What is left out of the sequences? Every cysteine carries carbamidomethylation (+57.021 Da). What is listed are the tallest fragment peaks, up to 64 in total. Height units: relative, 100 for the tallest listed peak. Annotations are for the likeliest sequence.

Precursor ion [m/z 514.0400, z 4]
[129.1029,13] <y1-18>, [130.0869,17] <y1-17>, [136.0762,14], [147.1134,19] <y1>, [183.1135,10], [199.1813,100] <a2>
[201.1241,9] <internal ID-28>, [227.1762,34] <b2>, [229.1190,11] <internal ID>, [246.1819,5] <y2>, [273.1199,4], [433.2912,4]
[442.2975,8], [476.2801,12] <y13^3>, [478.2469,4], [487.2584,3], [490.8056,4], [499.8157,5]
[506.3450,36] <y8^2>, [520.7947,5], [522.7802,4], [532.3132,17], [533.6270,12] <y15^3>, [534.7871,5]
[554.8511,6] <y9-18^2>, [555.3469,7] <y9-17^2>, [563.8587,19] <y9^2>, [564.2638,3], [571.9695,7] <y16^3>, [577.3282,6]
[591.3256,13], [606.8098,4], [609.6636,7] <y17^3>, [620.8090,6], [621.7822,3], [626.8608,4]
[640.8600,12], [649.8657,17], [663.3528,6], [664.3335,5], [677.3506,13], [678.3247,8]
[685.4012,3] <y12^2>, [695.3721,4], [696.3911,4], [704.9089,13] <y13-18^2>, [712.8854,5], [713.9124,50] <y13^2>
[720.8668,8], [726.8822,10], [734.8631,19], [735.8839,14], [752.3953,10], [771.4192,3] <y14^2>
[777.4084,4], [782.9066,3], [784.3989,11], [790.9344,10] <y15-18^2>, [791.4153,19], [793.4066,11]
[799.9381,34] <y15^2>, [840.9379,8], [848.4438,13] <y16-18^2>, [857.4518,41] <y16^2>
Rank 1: LLIDGDGAGDDRRINLLVK
ID confidence: 99%
Other possibilities: none in contention
Modified residues: none | Elemental formula: C88H153N27O29 | Share of listed intensity explained: 60% | Backbone bonds with an ion: 10 of 18 | Protein match: THO complex subunit 7 (THOC7, Q6I9Y2) | Residues: 14-32 | Species: Homo sapiens | Precursor neutral mass: 2052.131 Da | Residues whose order the peaks leave open: A8-D10, R12-L17

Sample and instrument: Taxon: Homo sapiens. The proteins were cleaved with trypsin. These are HCD spectra.